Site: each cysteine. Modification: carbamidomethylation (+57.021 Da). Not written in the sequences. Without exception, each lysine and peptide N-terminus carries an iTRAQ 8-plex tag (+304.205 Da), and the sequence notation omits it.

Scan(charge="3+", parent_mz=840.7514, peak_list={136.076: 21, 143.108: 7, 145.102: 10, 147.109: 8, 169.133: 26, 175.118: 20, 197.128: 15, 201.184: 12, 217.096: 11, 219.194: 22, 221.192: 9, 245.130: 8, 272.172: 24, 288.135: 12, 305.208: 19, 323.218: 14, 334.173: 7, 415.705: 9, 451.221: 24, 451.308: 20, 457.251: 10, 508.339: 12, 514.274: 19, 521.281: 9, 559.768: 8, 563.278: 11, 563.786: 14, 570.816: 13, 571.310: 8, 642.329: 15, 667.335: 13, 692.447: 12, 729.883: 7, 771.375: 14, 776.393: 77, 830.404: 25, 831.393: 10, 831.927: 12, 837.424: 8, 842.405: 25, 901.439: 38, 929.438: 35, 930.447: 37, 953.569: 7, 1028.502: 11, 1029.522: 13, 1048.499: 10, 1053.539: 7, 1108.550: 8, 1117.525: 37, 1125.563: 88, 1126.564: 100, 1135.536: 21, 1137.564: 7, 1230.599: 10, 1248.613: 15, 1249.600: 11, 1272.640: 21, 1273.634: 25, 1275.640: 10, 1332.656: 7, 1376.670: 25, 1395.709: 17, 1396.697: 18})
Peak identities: 175.118 (y1+); 272.172 (y2+); 457.251 (y4+); 514.274 (y5+); 642.329 (y6+); 771.375 (y7+); 842.405 (y8+); 929.438 (y9+); 1028.502 (y10+); 1125.563 (y11+); 563.278 (y11++); 1272.640 (y12+); 667.335 (b3+); 830.404 (b4+); 901.439 (b5+); 1048.499 (b6+); 1135.536 (b7+); 1248.613 (b8+); 1395.709 (b9+); 1108.550 (y11-NH3+); 837.424 (y16-NH3++); 1117.525 (b7-H2O+); 1230.599 (b8-H2O+); 169.133 (int(PV-CO)); 197.128 (int(PV)); 245.130 (int(FP)); 136.076 (Imm-Y); 930.447 (y9+ 13C); 1126.564 (y11+ 13C); 1273.634 (y12+ 13C)
Candidates:
- M(ox)NTYAFSIFPVSAEQGGQPR | 99%
Formula: C105[13C]7H170N29[15N]O34S | Monoisotopic mass: 2519.2422 Da | Taxon: Phaeodactylum tricornutum | Measured neutral mass: 2519.232 Da

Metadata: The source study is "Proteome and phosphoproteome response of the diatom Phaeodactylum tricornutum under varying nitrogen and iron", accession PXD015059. organism=Phaeodactylum tricornutum. Experimental condition: material: cells. Protease for the digest: trypsin. Acquired on LTQ Orbitrap Velos.